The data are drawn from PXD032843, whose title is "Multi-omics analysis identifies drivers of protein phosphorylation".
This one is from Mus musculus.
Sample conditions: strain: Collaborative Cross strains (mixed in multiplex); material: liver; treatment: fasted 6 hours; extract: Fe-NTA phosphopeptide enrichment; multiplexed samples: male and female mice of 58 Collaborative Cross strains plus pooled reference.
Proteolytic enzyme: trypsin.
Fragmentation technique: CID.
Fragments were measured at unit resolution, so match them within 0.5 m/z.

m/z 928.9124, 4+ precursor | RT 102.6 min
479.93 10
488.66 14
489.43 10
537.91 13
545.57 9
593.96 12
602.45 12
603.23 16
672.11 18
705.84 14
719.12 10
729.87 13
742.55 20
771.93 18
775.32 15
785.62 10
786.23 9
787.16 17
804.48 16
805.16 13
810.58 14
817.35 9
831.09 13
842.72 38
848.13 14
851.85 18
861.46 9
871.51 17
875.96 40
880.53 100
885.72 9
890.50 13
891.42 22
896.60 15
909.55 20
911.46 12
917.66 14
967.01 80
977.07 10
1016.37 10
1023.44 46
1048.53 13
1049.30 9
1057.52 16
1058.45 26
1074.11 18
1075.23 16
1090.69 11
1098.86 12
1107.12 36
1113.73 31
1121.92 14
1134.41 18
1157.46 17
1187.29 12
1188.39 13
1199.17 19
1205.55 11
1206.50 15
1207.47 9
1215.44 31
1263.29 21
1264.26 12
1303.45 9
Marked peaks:
672.11 y12++
1023.44 y18++
880.53 y23+++
817.35 b5
842.72 y22+++ or y15-H2O++
Assignment: [+229.1629]-GTFS[+79.9663]DQELDAQS[+79.9663]LDDEDDSLQHAVHPALNR
Confidence: 20%
Alternative assignments: [+229.1629]-GT[+79.9663]FSDQELDAQS[+79.9663]LDDEDDSLQHAVHPALNR, probability 15%; [+229.1629]-C[+57.0215]EEGWTGAAC[+57.0215]DQRVC[+57.0215]HPRC[+57.0215]IEHGT[+79.9663]C[+57.0215]K[+229.1629], probability 10%; [+229.1629]-GTFS[+79.9663]DQELDAQSLDDEDDS[+79.9663]LQHAVHPALNR, probability 5%
Measured neutral mass: 3711.620 Da